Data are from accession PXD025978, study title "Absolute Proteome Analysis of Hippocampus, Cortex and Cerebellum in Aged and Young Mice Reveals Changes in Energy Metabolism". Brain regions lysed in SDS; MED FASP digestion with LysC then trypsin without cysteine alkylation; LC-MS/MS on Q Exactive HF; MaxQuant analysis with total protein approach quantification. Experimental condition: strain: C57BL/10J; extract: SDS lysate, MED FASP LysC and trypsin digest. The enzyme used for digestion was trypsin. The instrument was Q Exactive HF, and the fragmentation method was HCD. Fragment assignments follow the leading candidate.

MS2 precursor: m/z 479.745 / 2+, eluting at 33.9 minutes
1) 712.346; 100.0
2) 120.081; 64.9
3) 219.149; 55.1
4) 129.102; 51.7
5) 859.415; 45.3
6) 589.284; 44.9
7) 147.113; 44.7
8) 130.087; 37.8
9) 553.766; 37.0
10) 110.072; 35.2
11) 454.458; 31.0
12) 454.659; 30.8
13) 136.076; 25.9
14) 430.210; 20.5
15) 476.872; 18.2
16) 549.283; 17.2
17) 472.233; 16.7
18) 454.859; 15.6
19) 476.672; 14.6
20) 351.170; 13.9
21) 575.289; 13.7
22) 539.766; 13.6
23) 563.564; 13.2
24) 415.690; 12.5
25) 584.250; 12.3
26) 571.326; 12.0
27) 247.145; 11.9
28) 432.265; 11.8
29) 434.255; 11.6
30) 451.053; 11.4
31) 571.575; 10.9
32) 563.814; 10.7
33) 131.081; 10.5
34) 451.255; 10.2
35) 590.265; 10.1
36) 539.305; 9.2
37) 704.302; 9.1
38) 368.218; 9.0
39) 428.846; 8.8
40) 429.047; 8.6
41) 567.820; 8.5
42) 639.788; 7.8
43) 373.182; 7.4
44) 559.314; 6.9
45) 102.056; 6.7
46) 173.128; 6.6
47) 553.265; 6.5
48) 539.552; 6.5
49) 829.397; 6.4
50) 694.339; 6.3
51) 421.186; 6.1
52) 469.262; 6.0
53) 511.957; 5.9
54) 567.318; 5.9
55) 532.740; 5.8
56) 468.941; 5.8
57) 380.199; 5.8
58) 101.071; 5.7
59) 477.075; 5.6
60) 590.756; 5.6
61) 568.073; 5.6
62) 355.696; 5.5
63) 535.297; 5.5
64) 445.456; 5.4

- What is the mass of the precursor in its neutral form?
  With 1.00728 as the proton mass, (m/z − 1.00728) × 2 = 957.475 Da.

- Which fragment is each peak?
  147.113	y1 +K
434.255	y3 +RM
549.283	y4 +D
712.346	y5 +Y
859.415	y6 +F
430.210	y6^2
247.145	b2 +VF
129.102	y1-18
130.087	y1-17
694.339	y5-18
219.149	a2
120.081	imm F
136.076	imm Y

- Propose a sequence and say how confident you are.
  VFYDRMK - very strong, 99%

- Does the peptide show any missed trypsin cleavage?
  1: after R5.